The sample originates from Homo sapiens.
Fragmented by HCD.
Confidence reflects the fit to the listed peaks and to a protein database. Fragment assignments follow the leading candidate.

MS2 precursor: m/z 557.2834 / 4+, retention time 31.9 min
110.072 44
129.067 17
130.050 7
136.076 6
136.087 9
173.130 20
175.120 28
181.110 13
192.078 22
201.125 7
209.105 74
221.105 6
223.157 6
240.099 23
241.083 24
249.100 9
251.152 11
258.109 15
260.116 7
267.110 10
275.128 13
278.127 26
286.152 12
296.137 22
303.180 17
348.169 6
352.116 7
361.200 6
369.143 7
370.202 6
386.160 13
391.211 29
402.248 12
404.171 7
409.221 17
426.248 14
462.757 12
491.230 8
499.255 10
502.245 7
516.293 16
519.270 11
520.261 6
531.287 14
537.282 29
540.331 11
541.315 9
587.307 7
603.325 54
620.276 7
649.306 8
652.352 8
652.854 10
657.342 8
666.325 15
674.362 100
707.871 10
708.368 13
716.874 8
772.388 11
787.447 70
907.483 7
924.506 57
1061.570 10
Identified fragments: 175.120 [y1 +R], 303.180 [y2 +Q], 402.248 [y3 +V], 516.293 [y4 +N], 603.325 [y5 +S], 674.362 [y6 +A], 787.447 [y7 +L], 924.506 [y8 +H], 462.757 [y8++], 1061.570 [y9 +H], 531.287 [y9++], 652.352 [y11++ +IE], 716.874 [y12++ +E], 209.105 [b2 +AH], 296.137 [b3 +S], 409.221 [b4 +L], 537.282 [b5 +Q], 666.325 [b6 +E], 286.152 [y2-NH3], 657.342 [y6-NH3], 907.483 [y8-NH3], 707.871 [y12-H2O++], 772.388 [y13-NH3++], 278.127 [b3-H2O], 391.211 [b4-H2O], 519.270 [b5-H2O], 181.110 [a2], 173.130 [int SL-CO], 201.125 [int SL], 223.157 [int HL-CO], 240.099 [int QE-H2O], 249.100 [int EH-H2O], 251.152 [int HL], 258.109 [int QE], 267.110 [int EH], 275.128 [int HH], 386.160 [int EHH-H2O], 404.171 [int EHH], 499.255 [int LQEQ], 110.072 [H immonium], 652.854 [y11++ iso1], 708.368 [y12-H2O++ iso1]
Possible peptides:
#1 AHSLQEQEIEHHLASNVQR: near certain
Chemical formula: C93H148N32O32; Mass error: +4.8 ppm; Explained intensity: 81%; Backbone bonds with an ion: 16 of 18; Source protein: Coiled-coil domain-containing protein 50 (CCDC50, Q8IVM0); Position in protein: 30-48; Organism: Homo sapiens; Order not fixed by the main ion series: A1-H2, I9-E10